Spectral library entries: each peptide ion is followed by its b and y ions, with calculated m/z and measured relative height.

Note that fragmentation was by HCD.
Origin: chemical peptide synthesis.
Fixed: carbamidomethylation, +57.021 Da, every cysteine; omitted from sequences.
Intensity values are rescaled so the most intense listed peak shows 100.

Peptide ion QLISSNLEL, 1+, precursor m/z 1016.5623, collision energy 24
355.234/36 = b3 | 643.341/45 = b6 | 662.336/36 = y6
756.425/77 = b7 | 775.420/46 = y7 | 885.468/100 = b8

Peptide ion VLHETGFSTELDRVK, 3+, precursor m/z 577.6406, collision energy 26
147.113/8 = y1 | 201.645/10 = y3 2+ | 213.160/10 = b2
315.700/8 = y5 2+ | 350.219/23 = b3 | 380.222/6 = y6 2+
402.282/8 = y3 | 430.745/12 = y7 2+ | 436.219/2 = b8 2+
474.261/12 = y8 2+ | 479.261/8 = b4 | 517.309/19 = y4
547.796/2 = y9 2+ | 551.264/2 = b10 2+ | 576.306/8 = y10 2+
580.309/4 = b5 | 626.830/21 = y11 2+ | 630.393/31 = y5
637.330/6 = b6 | 691.352/54 = y12 2+ | 743.370/8 = b13 2+
759.436/21 = y6 | 759.881/100 = y13 2+ | 784.399/15 = b7
792.904/6 = b14 2+ | 816.423/6 = y14 2+ | 860.484/12 = y7
871.431/6 = b8 | 947.516/6 = y8 | 972.479/2 = b9
1101.521/4 = b10 | 1252.653/4 = y11

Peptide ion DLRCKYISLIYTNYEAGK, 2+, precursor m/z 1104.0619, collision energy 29
204.134/60 = y2 | 275.171/100 = y3 | 404.214/60 = y4
567.277/40 = y5 | 681.320/40 = y6 | 782.368/60 = y7
945.431/80 = y8 | 949.492/40 = b7 | 1058.515/20 = y9
1149.609/20 = b9 | 1262.693/40 = b10

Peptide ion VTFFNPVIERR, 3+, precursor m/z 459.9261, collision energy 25
175.119/1 = y1 | 201.123/11 = b2 | 331.220/3 = y2
385.238/4 = y6 2+ | 442.259/7 = y7 2+ | 515.793/24 = y8 2+
589.327/100 = y9 2+ | 639.851/62 = y10 2+

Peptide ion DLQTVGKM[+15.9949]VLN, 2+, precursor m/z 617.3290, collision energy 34
133.061/100 = y1 | 229.118/55 = b2 | 246.145/39 = y2
357.177/20 = b3 | 371.708/4 = b7 2+ | 445.226/15 = b8 2+
458.225/15 = b4 | 492.249/4 = y4 | 494.760/6 = b9 2+
557.293/12 = b5 | 559.816/2 = y10 2+ | 614.314/4 = b6
620.344/2 = y5 | 677.365/35 = y6 | 742.409/10 = b7
776.433/13 = y7 | 877.481/17 = y8 | 889.445/18 = b8
988.513/23 = b9 | 1005.540/2 = y9 | 1101.597/2 = b10